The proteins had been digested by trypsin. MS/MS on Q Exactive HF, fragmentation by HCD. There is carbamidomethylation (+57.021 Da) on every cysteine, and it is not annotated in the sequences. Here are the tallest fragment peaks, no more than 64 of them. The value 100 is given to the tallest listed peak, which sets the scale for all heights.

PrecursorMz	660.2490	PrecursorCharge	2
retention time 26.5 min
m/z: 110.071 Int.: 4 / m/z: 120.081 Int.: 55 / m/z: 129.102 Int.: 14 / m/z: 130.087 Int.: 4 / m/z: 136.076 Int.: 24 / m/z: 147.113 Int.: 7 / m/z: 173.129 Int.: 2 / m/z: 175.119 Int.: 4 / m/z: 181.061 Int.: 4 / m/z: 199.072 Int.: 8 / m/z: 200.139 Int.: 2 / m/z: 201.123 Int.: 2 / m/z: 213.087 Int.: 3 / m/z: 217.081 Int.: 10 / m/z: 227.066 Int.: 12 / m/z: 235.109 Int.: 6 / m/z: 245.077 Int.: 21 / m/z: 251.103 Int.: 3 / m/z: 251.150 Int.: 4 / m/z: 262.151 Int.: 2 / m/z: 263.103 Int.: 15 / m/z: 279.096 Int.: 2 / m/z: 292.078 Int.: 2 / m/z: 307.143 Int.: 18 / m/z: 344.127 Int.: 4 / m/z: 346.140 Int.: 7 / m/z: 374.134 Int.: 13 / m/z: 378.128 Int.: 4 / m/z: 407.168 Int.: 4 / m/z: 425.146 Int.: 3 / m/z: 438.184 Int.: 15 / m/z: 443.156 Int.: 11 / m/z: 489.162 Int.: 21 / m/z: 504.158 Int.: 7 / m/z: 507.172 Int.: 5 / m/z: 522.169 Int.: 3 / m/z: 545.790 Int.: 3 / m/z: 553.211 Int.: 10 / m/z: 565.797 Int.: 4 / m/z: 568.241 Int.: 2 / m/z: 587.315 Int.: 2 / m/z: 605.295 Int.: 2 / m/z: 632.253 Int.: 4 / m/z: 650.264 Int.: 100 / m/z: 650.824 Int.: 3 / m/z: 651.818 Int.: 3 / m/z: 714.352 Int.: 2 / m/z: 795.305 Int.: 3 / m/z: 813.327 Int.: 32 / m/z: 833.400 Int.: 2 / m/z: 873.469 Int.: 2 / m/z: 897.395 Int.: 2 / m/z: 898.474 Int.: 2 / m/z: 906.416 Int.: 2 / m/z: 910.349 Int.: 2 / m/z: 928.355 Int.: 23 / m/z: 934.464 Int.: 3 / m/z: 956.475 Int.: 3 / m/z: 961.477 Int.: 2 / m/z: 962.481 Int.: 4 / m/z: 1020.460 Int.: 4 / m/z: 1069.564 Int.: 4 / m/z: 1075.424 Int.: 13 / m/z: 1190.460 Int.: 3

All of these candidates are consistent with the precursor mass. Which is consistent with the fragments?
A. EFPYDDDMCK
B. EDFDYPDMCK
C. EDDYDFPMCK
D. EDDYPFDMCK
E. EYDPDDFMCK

EDFDYPDMCK, listed as B. Series b and y, matched ions: 5 for A, 12 for B, 6 for C, 7 for D and 4 for E.

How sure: 0.99
Marked peaks: 120.081 -> imm F | 129.102 -> y_1-H2O | 130.087 -> y_1-NH3 | 136.076 -> imm Y | 147.113 -> y_1 | 213.087 -> int PD | 217.081 -> a_2 | 227.066 -> b_2-H2O | 235.109 -> int DF-CO | 245.077 -> b_2 | 251.103 -> int DY-CO | 263.103 -> int DF | 279.096 -> int DY | 292.078 -> int MC | 307.143 -> y_2 | 344.127 -> int PDM | 374.134 -> b_3-H2O | 378.128 -> int DFD | 407.168 -> y_6++ | 438.184 -> y_3 | 489.162 -> b_4-H2O | 504.158 -> int PDMC | 507.172 -> b_4 | 553.211 -> y_4 | 632.253 -> y_5-H2O | 650.264 -> y_5 | 813.327 -> y_6 | 910.349 -> y_7-H2O | 928.355 -> y_7 | 1075.424 -> y_8 | 1190.460 -> y_9